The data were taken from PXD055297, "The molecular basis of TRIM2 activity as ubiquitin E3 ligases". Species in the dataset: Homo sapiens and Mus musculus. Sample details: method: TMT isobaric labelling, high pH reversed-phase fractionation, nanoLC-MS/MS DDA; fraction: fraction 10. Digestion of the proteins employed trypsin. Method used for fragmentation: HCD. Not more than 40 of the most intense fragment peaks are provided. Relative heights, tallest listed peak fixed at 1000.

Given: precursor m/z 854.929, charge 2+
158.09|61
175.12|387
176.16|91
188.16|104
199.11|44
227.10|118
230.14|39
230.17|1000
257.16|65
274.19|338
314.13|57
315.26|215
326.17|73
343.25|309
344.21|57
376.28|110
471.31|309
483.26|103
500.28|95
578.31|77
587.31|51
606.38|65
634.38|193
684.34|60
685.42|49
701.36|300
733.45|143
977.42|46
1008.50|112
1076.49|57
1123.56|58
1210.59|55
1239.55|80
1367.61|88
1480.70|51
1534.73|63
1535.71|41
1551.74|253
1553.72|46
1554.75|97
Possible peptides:
1. (+229.16)-LQYVC(+57.02)DNSPEVR | firm, 99%
Mods: a TMT 6/10/11-plex tag on the N-terminus and carbamidomethylation on C5
Monoisotopic mass: 1707.8453 Da
Intensity explained: 75%
Bond coverage: 9 of 11
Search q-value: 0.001
Cleavage: one end was not made by the enzyme
Peak identities:
158.09 y1-NH3
175.12 y1
199.11 int PE-CO
227.10 int PE
230.17 tag ion
257.16 y2-NH3
274.19 y2
314.13 int SPE
315.26 a1
326.17 int PEV
343.25 b1
471.31 b2
483.26 y4-NH3
500.28 y4
587.31 y5
606.38 a3
634.38 b3
684.34 y6-NH3
701.36 y6
733.45 b4
1008.50 b6
1534.73 b11